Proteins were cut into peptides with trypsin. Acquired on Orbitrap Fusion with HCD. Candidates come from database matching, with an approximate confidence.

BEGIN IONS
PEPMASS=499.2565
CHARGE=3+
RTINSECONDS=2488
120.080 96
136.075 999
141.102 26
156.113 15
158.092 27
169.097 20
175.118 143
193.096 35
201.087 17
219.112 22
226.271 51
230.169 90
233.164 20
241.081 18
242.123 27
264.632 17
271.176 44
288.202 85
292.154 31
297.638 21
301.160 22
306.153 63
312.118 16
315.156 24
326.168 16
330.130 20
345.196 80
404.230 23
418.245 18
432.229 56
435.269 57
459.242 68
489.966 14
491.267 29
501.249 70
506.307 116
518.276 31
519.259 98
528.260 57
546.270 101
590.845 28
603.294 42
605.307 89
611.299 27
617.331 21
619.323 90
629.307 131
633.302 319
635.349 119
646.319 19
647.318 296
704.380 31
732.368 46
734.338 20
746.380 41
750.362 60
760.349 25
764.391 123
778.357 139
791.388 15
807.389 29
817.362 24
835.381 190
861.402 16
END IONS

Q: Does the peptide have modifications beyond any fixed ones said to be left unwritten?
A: Yes, specifically a TMT 6/10/11-plex tag on the N-terminus.

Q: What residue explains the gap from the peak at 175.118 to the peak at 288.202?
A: A residue mass of 113.084, that of leucine or isoleucine (L/I), matches the observed gap of 113.084.

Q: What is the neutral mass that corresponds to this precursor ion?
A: Evaluating 3 × (m/z − 1.00728) gives 1494.748 Da.

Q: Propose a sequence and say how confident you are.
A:
#1 (+229.16)-DSSNVEEAFLR (near certain)

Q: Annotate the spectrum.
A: Imm-F (120.080) | y1-NH3 (158.092) | y1 (175.118) | whole tag (230.169) | y2-NH3 (271.176) | y2 (288.202) | internal EEA-H2O (312.118) | internal EEA (330.130) | b1 (345.196) | a2 (404.230) | y3-NH3 (418.245) | b2 (432.229) | y3 (435.269) | a3 (491.267) | b3-H2O (501.249) | y4 (506.307) | b3 (519.259) | a4 (605.307) | b4 (633.302) | y5 (635.349) | b5 (732.368) | y6-H2O (746.380) | y6 (764.391)

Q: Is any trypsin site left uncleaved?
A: Zero missed sites.

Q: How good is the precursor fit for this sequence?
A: The computed m/z is 499.2579; the error is therefore -2.7 ppm.